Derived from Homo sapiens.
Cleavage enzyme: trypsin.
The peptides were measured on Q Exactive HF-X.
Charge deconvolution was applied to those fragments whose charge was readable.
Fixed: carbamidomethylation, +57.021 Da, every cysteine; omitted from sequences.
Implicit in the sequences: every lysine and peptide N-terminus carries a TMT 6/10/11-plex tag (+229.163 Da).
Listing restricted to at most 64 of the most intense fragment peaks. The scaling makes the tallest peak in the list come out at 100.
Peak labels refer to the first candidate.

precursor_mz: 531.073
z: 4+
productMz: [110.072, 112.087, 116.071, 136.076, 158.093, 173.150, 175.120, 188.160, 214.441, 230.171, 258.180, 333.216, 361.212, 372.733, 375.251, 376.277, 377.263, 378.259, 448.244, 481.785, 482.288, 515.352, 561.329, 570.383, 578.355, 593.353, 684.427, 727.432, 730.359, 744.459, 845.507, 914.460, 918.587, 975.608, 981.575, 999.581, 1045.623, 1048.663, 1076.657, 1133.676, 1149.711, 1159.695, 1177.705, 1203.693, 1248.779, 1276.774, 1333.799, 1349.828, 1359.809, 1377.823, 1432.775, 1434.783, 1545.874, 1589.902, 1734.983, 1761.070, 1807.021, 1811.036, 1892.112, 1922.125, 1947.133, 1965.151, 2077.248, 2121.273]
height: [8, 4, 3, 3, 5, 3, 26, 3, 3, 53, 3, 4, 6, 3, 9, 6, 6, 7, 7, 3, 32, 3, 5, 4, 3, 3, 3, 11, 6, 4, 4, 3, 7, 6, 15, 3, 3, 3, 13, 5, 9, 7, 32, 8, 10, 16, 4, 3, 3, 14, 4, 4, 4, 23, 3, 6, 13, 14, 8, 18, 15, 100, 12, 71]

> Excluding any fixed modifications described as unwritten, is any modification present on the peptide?
No, none to report.

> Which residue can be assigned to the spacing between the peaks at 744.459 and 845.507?
The spacing of 101.048 matches threonine (T), whose residue mass is 101.048.

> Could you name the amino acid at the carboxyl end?
It is arginine (R).

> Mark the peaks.
y1+ +R 175.120
y4+ +PDK 744.459
y4++ 372.733
y5+ +T 845.507
y7+ +TV 1045.623
y9+ +GT 1203.693
y12+ +SLK 1761.070
b1+ +M 361.212
b2+ +S 448.244
b3+ +L 561.329
b4+ +K 918.587
b5+ +G 975.608
b6+ +T 1076.657
b7+ +T 1177.705
b8+ +V 1276.774
b9+ +T 1377.823
b11+ +PD 1589.902
y1-NH3+ 158.093
y2-NH3+ 515.352
y2-NH3++ 258.180
y4-NH3+ 727.432
b7-H2O+ 1159.695
b9-H2O+ 1359.809
a1+ 333.216
a6+ 1048.663
a7+ 1149.711
a8+ 1248.779
a9+ 1349.828
precursor+ 2121.273
immonium R-NH3 112.087
intact tag 230.171

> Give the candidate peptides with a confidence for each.
MSLKGTTVTPDKR 99%

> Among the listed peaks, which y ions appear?
y1, y4, y5, y7, y9 and y12.